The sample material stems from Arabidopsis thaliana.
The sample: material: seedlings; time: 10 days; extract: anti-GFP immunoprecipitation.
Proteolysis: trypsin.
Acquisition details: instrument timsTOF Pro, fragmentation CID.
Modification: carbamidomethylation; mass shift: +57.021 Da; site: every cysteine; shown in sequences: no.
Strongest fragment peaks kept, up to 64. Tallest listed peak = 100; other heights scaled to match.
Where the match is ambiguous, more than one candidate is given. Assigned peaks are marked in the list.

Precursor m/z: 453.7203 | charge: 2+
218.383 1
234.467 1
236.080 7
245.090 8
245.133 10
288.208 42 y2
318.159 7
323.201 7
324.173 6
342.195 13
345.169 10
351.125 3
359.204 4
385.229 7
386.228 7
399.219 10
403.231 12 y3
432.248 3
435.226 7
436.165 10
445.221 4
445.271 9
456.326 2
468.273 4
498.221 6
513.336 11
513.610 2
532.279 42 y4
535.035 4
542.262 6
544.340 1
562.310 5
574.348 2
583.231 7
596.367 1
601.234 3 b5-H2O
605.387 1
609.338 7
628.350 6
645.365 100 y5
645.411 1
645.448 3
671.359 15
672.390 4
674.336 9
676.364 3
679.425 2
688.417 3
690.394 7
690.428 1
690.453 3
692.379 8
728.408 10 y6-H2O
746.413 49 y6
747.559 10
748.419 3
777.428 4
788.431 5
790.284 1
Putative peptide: CTLEDLR [very strong]
Modifications: only the fixed ones